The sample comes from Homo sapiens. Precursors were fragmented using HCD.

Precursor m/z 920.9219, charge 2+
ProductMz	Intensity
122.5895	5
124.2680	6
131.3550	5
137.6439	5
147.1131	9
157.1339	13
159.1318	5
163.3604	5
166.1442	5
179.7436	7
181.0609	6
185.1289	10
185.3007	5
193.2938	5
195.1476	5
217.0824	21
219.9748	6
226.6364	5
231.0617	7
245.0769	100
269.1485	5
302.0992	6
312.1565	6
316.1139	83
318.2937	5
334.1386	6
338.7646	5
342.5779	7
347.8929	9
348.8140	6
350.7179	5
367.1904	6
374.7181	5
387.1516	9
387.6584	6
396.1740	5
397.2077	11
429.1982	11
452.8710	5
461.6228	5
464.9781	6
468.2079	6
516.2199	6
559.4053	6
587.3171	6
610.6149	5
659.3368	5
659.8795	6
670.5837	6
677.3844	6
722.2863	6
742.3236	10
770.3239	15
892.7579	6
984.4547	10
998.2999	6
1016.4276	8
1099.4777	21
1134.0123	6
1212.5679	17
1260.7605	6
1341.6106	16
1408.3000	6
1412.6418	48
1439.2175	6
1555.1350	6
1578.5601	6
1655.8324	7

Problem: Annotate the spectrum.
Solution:
- 147.11: y1
- 157.13: int(AI-CO)
- 185.13: int(AI)
- 217.08: a2
- 245.08: b2
- 316.11: b3
- 397.21: y3
- 429.20: b4
- 770.32: y6
- 984.45: y8
- 1099.48: y9
- 1212.57: y10
- 1341.61: y11
- 1412.64: y12

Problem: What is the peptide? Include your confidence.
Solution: DEAIAELDTLN[Deamidated]EESYK
Match probability: 99%

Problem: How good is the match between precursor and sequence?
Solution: Error +1.7 ppm vs. calculated m/z 920.9204.

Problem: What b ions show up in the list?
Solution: b2, b3 and b4.

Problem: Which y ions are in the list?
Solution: y1, y3, y6, y8, y9, y10, y11 and y12.

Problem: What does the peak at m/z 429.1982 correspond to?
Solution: You are looking at b4 at m/z 429.1982, which corresponds to the first 4 residues (DEAI), charge 1+.